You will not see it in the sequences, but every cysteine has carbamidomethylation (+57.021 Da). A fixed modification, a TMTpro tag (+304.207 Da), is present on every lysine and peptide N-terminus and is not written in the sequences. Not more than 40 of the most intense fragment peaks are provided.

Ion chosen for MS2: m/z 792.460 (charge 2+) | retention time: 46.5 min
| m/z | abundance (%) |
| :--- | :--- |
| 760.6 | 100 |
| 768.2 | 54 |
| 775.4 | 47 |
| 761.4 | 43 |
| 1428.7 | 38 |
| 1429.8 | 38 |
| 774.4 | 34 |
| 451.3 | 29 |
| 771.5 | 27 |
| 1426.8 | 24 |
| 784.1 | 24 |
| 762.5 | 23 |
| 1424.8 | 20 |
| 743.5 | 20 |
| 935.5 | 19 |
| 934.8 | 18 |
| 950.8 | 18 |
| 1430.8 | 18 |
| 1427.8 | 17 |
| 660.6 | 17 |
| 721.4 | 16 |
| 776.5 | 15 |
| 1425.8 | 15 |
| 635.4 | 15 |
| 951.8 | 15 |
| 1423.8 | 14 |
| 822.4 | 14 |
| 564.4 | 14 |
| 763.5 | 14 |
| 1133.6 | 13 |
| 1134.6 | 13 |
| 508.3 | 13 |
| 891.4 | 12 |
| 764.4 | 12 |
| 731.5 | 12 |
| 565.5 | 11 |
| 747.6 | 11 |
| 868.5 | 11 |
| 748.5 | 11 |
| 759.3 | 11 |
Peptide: LSEQEELK
Confidence: highly likely
Runners-up: none
Elemental formula: C57[13C]14H120N12[15N]4O23
Theoretical neutral mass: 1582.9063 Da
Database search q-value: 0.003
Protein match: Structural maintenance of chromosomes flexible hinge domain-containing protein 1 (SMCHD1, A6NHR9)
Residues: 1696-1703
Observed mass: 1582.905 Da
Order taken from the database: L1-E3
Peak identities:
451.3  y1
950.8  y5
822.4  y4
564.4  y2
1133.6  b7
891.4  b5

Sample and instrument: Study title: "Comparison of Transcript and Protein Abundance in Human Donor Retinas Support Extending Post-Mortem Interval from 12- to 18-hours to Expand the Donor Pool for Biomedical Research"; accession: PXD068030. Source organism: Homo sapiens. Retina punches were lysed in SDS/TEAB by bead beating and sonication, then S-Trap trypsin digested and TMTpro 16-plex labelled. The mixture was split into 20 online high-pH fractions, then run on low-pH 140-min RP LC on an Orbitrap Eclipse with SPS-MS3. For digestion, trypsin was used. These are CID spectra acquired on Orbitrap Eclipse. The fragment scans are low resolution (about ±0.5 m/z).